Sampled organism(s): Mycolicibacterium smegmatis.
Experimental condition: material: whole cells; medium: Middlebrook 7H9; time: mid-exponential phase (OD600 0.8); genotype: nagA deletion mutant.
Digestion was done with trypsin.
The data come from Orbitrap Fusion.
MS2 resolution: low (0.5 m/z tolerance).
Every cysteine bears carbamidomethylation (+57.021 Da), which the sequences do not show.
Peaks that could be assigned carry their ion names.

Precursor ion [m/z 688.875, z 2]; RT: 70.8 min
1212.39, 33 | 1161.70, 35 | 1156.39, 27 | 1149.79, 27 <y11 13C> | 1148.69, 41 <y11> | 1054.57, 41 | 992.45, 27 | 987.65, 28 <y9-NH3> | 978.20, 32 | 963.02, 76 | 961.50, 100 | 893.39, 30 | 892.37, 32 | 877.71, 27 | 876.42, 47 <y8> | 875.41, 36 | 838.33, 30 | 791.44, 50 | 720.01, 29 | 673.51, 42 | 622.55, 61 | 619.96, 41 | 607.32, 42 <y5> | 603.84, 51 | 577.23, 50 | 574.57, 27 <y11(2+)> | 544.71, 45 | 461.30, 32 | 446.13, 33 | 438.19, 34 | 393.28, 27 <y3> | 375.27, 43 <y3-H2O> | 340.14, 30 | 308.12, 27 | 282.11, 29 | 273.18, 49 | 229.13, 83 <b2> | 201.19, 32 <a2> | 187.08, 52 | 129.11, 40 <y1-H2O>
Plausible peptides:
1. VESGQGLVVDFVK [probable]
Mods: none
Formula: C62H101N15O20
Theoretical neutral mass: 1375.7347 Da
Matched intensity: 27%
Protein: Phosphopantetheine adenylyltransferase (coaD, A0QV16)
Protein positions: 66-78
Taxon: Mycolicibacterium smegmatis
Precursor neutral mass: 1375.735 Da
Stretches of unproven order: V1-E2, S3-Q5, G6-V8, V9-D10, F11-K13